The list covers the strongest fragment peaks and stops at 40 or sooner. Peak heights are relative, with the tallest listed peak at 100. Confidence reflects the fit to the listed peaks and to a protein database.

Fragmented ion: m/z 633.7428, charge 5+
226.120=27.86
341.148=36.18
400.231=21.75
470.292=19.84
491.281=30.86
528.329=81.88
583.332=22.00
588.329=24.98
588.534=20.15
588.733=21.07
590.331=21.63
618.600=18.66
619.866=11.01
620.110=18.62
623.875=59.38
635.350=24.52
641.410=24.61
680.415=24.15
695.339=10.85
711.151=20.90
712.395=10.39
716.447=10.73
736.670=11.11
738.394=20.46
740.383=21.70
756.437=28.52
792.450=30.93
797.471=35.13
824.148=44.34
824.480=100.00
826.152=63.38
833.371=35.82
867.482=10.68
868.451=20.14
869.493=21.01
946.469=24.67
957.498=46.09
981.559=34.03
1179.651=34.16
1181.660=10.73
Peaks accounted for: [(528.329, "y(4)"), (641.410, "y(5)"), (756.437, "y(6)"), (981.559, "y(8)"), (491.281, "y(8)++"), (1179.651, "y(10)"), (590.331, "y(10)++"), (868.451, "b(17)++"), (867.482, "y(7)-NH3"), (226.120, "b(2)-NH3"), (341.148, "int. PQD")]
Proposed peptides:
1. NKQLPSAGPDKNLVTGDHIPTPQDLPQRK [0.60]

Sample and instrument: This sample is of Homo sapiens origin. Sample details: material: cultured colon cancer cells; method: Q Exactive LC-MS/MS. Proteins were proteolysed with trypsin. Fragmentation technique: HCD.